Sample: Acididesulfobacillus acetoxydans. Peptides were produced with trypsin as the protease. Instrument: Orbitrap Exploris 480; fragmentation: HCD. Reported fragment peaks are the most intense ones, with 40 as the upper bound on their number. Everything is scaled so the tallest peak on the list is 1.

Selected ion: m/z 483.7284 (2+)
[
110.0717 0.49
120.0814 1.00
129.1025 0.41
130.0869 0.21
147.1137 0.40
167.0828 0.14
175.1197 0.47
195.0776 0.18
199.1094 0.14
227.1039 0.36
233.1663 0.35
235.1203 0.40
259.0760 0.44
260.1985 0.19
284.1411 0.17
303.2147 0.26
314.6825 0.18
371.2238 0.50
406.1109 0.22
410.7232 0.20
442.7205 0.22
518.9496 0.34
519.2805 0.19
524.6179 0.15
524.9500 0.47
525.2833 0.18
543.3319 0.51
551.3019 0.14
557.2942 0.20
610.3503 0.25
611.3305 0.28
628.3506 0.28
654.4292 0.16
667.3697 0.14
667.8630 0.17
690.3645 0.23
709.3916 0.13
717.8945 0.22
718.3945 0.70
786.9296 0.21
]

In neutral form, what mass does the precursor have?
Mass (neutral) 965.442 Da, computed as (m/z − 1.00728) × 2.

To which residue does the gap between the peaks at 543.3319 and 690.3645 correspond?
The gap is 147.0326, which matches methionine (M) with oxidation, residue mass 147.0354.

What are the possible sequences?
EM(ox)M(ox)PWLK - 99%

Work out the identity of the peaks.
543.3319 [y4]; 259.0760 [b2-18]; 129.1025 [y1-18]; 147.1137 [y1]; 690.3645 [y5]; 406.1109 [b3-18]; 130.0869 [y1-17]; 260.1985 [y2]